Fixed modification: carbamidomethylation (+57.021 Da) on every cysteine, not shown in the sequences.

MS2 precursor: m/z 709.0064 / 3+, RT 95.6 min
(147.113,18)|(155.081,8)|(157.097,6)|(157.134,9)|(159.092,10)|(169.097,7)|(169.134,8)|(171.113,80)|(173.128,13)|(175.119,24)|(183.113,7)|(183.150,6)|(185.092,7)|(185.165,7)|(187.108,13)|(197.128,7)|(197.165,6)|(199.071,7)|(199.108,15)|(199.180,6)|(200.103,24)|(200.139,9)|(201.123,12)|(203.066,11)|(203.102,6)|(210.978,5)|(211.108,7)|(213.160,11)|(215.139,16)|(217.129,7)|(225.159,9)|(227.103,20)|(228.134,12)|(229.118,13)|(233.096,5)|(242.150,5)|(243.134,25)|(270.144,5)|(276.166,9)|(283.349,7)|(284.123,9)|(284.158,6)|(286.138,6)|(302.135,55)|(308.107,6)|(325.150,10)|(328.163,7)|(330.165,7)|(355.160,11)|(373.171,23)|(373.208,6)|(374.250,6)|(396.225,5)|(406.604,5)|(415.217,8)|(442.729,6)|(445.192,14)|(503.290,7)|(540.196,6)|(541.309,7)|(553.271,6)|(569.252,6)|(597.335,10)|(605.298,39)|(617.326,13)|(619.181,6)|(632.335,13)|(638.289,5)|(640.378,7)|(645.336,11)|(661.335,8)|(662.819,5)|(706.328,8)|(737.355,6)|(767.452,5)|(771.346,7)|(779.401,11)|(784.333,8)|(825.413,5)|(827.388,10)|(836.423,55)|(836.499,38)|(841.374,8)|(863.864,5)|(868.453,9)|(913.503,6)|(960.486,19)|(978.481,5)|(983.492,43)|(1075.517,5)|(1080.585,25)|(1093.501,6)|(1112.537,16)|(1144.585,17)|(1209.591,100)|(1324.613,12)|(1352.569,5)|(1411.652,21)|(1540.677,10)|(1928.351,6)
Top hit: AVSDVLESDPEFGFEEAKR
Conf.: secure, 99%
Also possible: -
Theoretical neutral mass: 2124.0011 Da | Precursor error: -1.8 ppm | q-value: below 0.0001 | Protein: 4'-phosphopantetheine phosphatase (pank4, A0A8C4IEZ1) | Order taken from the database: A1-V2, S3-D4, A17-K18
Annotation:
y1 175.119
y3 374.250
y4 503.290
y5 632.335
y6 779.401
y7 836.423
y8 983.492
y9 1112.537
y10 1209.591
y10^2 605.298
y11 1324.613
y11^2 662.819
y12 1411.652
y12^2 706.328
y13 1540.677
y14^2 827.388
b2 171.113
b4 373.171
b4-18 355.160
internal VSD-18 284.123
internal VSD 302.135
internal LES 330.165
internal SDVL 415.217
internal LESD 445.192

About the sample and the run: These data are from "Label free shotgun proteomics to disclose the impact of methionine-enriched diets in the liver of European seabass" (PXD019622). The specimen is from Dicentrarchus labrax. Recorded for this sample: material: liver; time: 85 days of feeding. Digestion protease: trypsin. Analysis was carried out on Q Exactive.